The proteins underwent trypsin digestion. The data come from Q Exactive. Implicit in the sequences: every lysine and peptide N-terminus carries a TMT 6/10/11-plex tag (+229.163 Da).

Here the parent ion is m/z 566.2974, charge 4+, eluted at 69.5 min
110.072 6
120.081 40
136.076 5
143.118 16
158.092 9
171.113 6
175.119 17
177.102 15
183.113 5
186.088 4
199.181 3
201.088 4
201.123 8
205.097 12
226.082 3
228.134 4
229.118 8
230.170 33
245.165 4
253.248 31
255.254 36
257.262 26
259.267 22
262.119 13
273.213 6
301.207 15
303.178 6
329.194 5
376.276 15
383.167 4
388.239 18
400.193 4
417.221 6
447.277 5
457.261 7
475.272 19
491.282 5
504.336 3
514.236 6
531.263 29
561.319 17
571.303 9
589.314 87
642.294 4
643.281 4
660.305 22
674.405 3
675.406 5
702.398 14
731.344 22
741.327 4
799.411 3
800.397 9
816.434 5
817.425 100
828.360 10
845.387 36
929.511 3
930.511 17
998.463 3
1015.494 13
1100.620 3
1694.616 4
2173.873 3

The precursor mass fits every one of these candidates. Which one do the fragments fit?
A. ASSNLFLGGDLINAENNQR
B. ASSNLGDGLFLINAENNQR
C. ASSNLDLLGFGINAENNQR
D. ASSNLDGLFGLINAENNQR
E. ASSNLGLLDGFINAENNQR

Chosen: C (ASSNLDLLGFGINAENNQR). Ion matches (b and y): 12 for A, 12 for B, 16 for C, 13 for D and 13 for E.

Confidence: 99%
Assigned peaks:
mz,ion
120.08,imm F
143.12,int. LG-CO
158.09,y1-NH3
171.11,int. LG
175.12,y1
177.10,int. GF-CO
186.09,int. NA
201.09,int. AE
201.12,int. LD-CO
205.10,int. GF
228.13,int. NL
229.12,int. LD
230.17,cleaved tag
262.12,int. GFG
273.21,a1
301.21,b1
303.18,y2
388.24,b2
400.19,y3-NH3
417.22,y3
447.28,a3
457.26,b3-H2O
475.27,b3
514.24,y4-NH3
531.26,y4
561.32,a4
571.30,b4-H2O
589.31,b4
642.29,y5-H2O
643.28,y5-NH3
660.31,y5
674.41,a5
702.40,b5
731.34,y6
799.41,b6-H2O
800.40,b6-NH3
817.43,b6
828.36,y7-NH3
845.39,y7
930.51,b7
998.46,y9-NH3
1015.49,y9
1100.62,b9